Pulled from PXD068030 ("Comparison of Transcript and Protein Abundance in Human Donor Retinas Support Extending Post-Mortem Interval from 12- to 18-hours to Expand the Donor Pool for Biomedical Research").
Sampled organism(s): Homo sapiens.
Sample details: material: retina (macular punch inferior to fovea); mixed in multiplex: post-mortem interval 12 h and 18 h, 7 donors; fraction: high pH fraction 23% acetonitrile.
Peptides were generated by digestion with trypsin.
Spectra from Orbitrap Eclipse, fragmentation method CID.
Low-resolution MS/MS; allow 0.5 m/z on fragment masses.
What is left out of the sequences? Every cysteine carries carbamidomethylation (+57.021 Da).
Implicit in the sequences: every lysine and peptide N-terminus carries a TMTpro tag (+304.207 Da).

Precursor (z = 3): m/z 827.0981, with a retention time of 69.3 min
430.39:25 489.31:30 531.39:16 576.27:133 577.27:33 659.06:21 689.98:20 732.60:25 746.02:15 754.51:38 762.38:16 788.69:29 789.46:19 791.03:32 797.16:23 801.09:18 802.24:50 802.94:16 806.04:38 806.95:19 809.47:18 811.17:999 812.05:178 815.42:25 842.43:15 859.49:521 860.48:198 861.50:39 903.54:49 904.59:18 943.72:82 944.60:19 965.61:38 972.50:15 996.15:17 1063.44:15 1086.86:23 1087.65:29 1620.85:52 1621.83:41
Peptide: LLSEGVCTNDNIPSVSSINR
How sure: 0.90
Elemental formula: C97[13C]7H176N28[15N]2O37S | Calculated monoisotopic mass: 2478.2709 Da | Matched intensity: 75% | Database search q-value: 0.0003 | Protein match: Paired box protein Pax-6 (PAX6, P26367) | Position in protein: 106-125 | Precursor neutral mass: 2478.272 Da | Order not fixed by the main ion series: L1-L2, S3-V6, C7-N11, S14-V15, S17-R20
Fragment annotation:
y8(2+): 430.39
y4: 489.31
b2: 531.39
y5: 576.27
y5 13C: 577.27
b11(2+): 754.51
y7: 762.38
b12(2+): 811.17
y8: 859.49
y8 13C: 860.48
b6: 903.54
b6 13C: 904.59
b15-H2O(2+): 943.72
b12: 1620.85
b12 13C: 1621.83